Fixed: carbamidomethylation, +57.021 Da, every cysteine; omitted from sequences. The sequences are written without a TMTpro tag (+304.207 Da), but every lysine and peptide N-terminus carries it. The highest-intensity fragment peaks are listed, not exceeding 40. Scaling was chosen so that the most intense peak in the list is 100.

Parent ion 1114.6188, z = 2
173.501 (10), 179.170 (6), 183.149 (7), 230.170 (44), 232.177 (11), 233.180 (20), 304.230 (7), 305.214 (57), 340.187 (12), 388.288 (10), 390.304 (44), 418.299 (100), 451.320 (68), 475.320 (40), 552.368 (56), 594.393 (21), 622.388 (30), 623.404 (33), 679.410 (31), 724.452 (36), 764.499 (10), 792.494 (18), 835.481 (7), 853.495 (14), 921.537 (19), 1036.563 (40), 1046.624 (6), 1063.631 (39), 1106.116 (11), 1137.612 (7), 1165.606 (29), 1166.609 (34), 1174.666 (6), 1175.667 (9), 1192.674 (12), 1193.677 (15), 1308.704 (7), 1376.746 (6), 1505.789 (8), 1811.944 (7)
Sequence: LGFGLEDEPLETATK
How sure: very strong
Alternative assignments: none in contention
Elemental formula: C88[13C]14H164N18[15N]4O32
Calculated mass: 2227.2233 Da
Error: -0.1 ppm
Explained intensity: 83%
Cleavages seen: 13 of 14
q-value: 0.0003
Protein: Erlin-2 (Erlin2, B5DEH2)
Protein's organism: Rattus norvegicus
Measured neutral mass: 2227.223 Da
Peak identities: 305.214 -> tag ion; 340.187 -> int EPL; 390.304 -> a1; 418.299 -> b1; 451.320 -> y1; 475.320 -> b2; 552.368 -> y2; 594.393 -> a3; 622.388 -> b3; 623.404 -> y3; 679.410 -> b4; 724.452 -> y4; 764.499 -> a5; 792.494 -> b5; 835.481 -> y5-18; 853.495 -> y5; 921.537 -> b6; 1036.563 -> b7; 1063.631 -> y7; 1106.116 -> parent-17(2+); 1137.612 -> a8; 1165.606 -> b8; 1166.609 -> b8 iso1; 1174.666 -> y8-18; 1192.674 -> y8; 1193.677 -> y8 iso1

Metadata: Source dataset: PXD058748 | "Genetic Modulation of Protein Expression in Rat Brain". The sample derives from Rattus norvegicus. Recorded for this sample: material: whole brain. Cleaved with trypsin. Which instrument and fragmentation? Orbitrap Fusion and HCD.